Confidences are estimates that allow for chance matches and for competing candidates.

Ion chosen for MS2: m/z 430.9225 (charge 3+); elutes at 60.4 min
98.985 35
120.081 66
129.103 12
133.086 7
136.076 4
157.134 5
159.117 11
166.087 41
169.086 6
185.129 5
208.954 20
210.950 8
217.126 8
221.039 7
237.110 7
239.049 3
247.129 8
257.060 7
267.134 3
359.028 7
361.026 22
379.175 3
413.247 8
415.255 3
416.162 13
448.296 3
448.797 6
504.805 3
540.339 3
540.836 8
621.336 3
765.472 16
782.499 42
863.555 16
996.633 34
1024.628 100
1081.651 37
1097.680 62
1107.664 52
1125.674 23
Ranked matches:
1. KRILRDIETF, 0.90
Bonds covered: 4 of 9 | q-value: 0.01 | Protein: Eukaryotic initiation factor 4A-II (EIF4A2, Q14240) | Taxon: Homo sapiens | Observed mass: 1289.746 Da
Assigned peaks: {"1024.63": "b8", "120.08": "imm F", "1097.68": "a9", "1107.66": "b9-H2O", "782.50": "b6", "166.09": "y1", "996.63": "a8", "1125.67": "b9", "765.47": "b6-NH3", "448.30": "b7 2+", "267.13": "y2"}

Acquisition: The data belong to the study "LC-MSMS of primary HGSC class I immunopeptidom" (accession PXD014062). The origin of the sample is Homo sapiens. Tumor homogenized in CHAPS lysis buffer; MHC class I peptides immunoprecipitated with W6/32 antibody beads, dried; nano-LC C18 56-min gradient on Q Exactive HF, data-dependent top-20 MS/MS. Experimental condition: material: ovarian tumor tissue; clinical group: high-grade serous ovarian carcinoma; extract: MHC class I immunoprecipitated peptides (W6/32). No protease was added before measurement. The spectra were recorded on Q Exactive HF.